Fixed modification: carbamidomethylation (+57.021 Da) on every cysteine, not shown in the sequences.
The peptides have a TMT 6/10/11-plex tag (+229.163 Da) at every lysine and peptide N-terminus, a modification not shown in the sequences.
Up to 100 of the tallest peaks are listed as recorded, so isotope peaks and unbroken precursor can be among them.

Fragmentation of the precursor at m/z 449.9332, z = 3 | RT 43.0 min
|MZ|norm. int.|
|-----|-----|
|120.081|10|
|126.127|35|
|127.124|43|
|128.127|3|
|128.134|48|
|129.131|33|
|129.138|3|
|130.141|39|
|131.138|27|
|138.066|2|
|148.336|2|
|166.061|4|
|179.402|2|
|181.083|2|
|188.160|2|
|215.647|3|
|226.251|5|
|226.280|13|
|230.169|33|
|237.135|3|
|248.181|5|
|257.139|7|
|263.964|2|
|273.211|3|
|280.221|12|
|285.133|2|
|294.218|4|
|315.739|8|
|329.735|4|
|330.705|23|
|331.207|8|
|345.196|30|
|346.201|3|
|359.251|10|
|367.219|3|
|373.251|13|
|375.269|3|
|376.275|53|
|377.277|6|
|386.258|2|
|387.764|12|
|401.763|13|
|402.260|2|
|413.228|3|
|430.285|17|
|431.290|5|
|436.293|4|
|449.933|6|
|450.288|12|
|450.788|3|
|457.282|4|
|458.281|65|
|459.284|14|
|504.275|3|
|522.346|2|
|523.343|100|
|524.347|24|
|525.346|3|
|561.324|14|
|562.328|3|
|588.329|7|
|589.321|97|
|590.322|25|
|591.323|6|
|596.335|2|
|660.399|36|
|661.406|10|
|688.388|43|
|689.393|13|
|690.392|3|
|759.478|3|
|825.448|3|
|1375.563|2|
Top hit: DIMVHFK
Confidence: almost certain, 99%
Close rivals: none in contention
Molecular formula: C57[13C]8H104N12[15N]2O14S; Calculated mass: 1346.7786 Da; Precursor error: -0.6 ppm; From protein: Cullin-4A (CUL4A, Q13619); Protein's organism: Homo sapiens; Residues the ladder does not order: none
Ions assigned: 120.081 imm(F), 126.127 reporter, 127.124 reporter, 128.127 reporter, 128.134 reporter, 129.131 reporter, 129.138 reporter, 130.141 reporter, 131.138 reporter, 230.169 tag ion, 237.135 int(VH), 257.139 int(HF-CO), 285.133 int(HF), 330.705 y3++, 331.207 y3++ iso1, 345.196 b1, 346.201 b1 iso1, 359.251 y1-NH3, 376.275 y1, 377.277 y1 iso1, 413.228 b5++, 430.285 a2, 431.290 a2 iso1, 449.933 parent+++, 458.281 b2, 459.284 b2 iso1, 523.343 y2, 524.347 y2 iso1, 525.346 y2 iso2, 561.324 a3, 562.328 a3 iso1, 589.321 b3, 590.322 b3 iso1, 591.323 b3 iso2, 660.399 y3, 661.406 y3 iso1, 688.388 b4, 689.393 b4 iso1, 690.392 b4 iso2, 759.478 y4, 825.448 b5

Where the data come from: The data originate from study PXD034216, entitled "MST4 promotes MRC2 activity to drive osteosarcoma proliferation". The biological material was derived from Homo sapiens. The sample: strain: SaOS-2; material: osteosarcoma cells; tmt mix: MST4 overexpression and empty vector control, three replicates each. The proteins underwent trypsin digestion. Tandem mass spectra were obtained on Orbitrap Fusion by means of HCD fragmentation.